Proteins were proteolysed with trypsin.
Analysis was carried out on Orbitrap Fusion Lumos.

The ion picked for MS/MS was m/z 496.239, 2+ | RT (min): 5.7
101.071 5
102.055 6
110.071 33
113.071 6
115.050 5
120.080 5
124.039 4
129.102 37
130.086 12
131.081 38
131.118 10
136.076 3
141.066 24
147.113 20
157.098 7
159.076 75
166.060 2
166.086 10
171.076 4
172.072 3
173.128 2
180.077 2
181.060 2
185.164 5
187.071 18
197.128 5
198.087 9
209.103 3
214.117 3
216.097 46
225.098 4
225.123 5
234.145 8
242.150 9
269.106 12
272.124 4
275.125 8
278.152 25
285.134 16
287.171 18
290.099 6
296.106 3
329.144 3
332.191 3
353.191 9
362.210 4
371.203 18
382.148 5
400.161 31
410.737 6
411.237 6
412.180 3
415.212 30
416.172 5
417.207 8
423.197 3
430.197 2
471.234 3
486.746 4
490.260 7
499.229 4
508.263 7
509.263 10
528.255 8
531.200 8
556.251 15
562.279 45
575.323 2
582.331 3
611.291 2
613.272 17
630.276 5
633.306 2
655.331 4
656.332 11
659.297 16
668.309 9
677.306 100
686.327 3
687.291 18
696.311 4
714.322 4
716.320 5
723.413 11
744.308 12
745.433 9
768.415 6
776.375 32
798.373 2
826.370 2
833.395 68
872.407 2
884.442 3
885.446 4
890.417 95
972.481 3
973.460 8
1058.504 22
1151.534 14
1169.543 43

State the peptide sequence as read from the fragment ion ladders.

Precursor m/z 496.239 at 2+ works out to 990.463 Da neutral mass.

From a start of water plus a proton (19.018), the y ions read from the C-terminal end:
y1 147.113: +128.095 = K
y2 278.152: +131.039 = M
y3 415.212: +137.060 = H
y4 562.279: +147.067 = F
y5 677.306: +115.027 = D
y6 776.375: +99.069 = V
y7 833.395: +57.020 = G
y8 890.417: +57.022 = G
What remains between the final y ion and the whole peptide (MH+)? 101.05 = T

Start at 1.007 (a proton) and follow the b series from the N-terminus:
b2 159.076: +158.069 = maybe A + S, or G + T; order not shown
b3 216.097: +57.021 = G
b5 430.197: +214.100 = maybe D + V; order not shown
b7 714.322: +284.125 = maybe F + H; order not shown
Whole peptide (MH+, less water) minus the last b ion: 259.14 = maybe K + M; order not shown

The spectrum matches TGGVDFHMK, whose calculated mass is 990.459 Da.

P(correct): 99%
Labelled peaks:
imm(H): 110.07
int. GG: 115.05
imm(F): 120.08
y1-H2O: 129.10
y1-NH3: 130.09
a2: 131.08
b2-H2O: 141.07
y1: 147.11
int. GV: 157.10
b2: 159.08
b3-H2O: 198.09
int. GGV: 214.12
b3: 216.10
int. HM: 269.11
int. GVD: 272.12
y2: 278.15
int. FH: 285.13
int. GGVD: 329.14
int. DFH: 400.16
b5-H2O: 412.18
y3: 415.21
int. FHM: 416.17
y7²⁺: 417.21
b5: 430.20
int. VDFH: 499.23
int. DFHM: 531.20
y4: 562.28
y5-H2O: 659.30
y5: 677.31
a7: 686.33
b7-H2O: 696.31
b7: 714.32
y6: 776.38
y7: 833.40
y8-H2O: 872.41
y8: 890.42
Probably co-isolated: GELQSSDLFHHSK, 3+, precursor 495.58. Ions: b2 187.07, y2 234.15, y3 371.20, y4 508.26, y5 655.33, y6 768.42